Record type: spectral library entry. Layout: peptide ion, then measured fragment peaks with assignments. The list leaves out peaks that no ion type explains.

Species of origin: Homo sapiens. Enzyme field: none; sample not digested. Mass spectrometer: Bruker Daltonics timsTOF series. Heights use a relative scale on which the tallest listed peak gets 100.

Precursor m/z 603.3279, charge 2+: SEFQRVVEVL
BEGIN PEAKS
374.185 / 3 (b6^2)
432.233 / 2 (FQR internal)
479.732 / 2 (b8-NH3^2)
492.200 / 3 (b4)
561.274 / 2 (EFQR internal)
648.302 / 14 (b5)
747.368 / 11 (b6)
825.491 / 2 (y7-NH3)
842.505 / 8 (y7)
846.436 / 43 (b7)
947.492 / 13 (a8)
975.482 / 100 (b8)
989.567 / 13 (y8)
1074.552 / 15 (b9)
END PEAKS
Est. probability: 0.99

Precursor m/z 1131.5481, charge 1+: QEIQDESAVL
BEGIN PEAKS
373.129 / 17 (QDE internal)
460.173 / 10 (QDES internal)
597.250 / 33 (b5-NH3)
614.273 / 19 (b5)
725.296 / 46 (b6-H2O)
743.320 / 57 (b6)
761.359 / 25 (y7)
812.337 / 12 (b7-H2O)
813.327 / 27 (b7-NH3)
830.355 / 17 (b7)
873.401 / 23 (a8)
883.379 / 75 (b8-H2O)
901.390 / 52 (b8)
982.445 / 41 (b9-H2O)
1000.454 / 100 (b9)
1113.527 / 17 (parent-H2O)
END PEAKS
Est. probability: 0.99

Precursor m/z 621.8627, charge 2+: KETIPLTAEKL
BEGIN PEAKS
258.138 / 2 (b2)
389.238 / 1 (y3)
444.283 / 2 (a4)
454.265 / 2 (b4-H2O)
472.273 / 12 (b4)
512.267 / 3 (PLTAE internal)
547.800 / 1 (b10-NH3^2)
561.316 / 3 (y5)
640.366 / 6 (PLTAEK internal)
682.408 / 2 (b6)
753.446 / 1 (y7-H2O)
755.458 / 3 (a7)
771.455 / 36 (y7)
783.452 / 2 (b7)
826.498 / 1 (a8)
854.494 / 5 (b8)
965.532 / 2 (b9-H2O)
983.540 / 14 (b9)
985.570 / 13 (y9)
1114.628 / 3 (y10)
1242.721 / 100 (parent)
END PEAKS
Est. probability: 0.99

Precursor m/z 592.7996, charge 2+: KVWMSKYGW
BEGIN PEAKS
262.113 / 2 (y2)
286.152 / 4 (VW internal)
318.125 / 3 (WM internal)
347.169 / 4 (MSK internal)
405.151 / 4 (WMS internal)
414.246 / 3 (b3)
425.178 / 6 (y3)
510.234 / 2 (MSKY internal)
533.246 / 4 (WMSK internal)
545.285 / 3 (b4)
553.269 / 11 (y4)
584.278 / 6 (parent-NH3^2)
614.309 / 2 (b5-H2O)
632.322 / 6 (b5)
640.306 / 27 (y5)
753.336 / 10 (y6-H2O)
760.414 / 6 (b6)
771.343 / 31 (y6)
905.456 / 2 (b7-H2O)
923.472 / 7 (b7)
939.414 / 7 (y7-H2O)
940.404 / 10 (y7-NH3)
957.425 / 76 (y7)
980.498 / 14 (b8)
1038.449 / 2 (y8-H2O)
1056.487 / 23 (y8)
1184.586 / 100 (parent)
END PEAKS
Est. probability: 0.99

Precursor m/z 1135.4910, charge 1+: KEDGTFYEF
BEGIN PEAKS
430.190 / 8 (b4)
458.194 / 15 (y3)
531.233 / 19 (b5)
660.290 / 37 (b6-H2O)
678.296 / 15 (b6)
841.366 / 65 (b7)
860.333 / 8 (y7-H2O)
942.407 / 7 (a8)
970.409 / 100 (b8)
1117.486 / 98 (parent-H2O)
END PEAKS
Est. probability: 0.99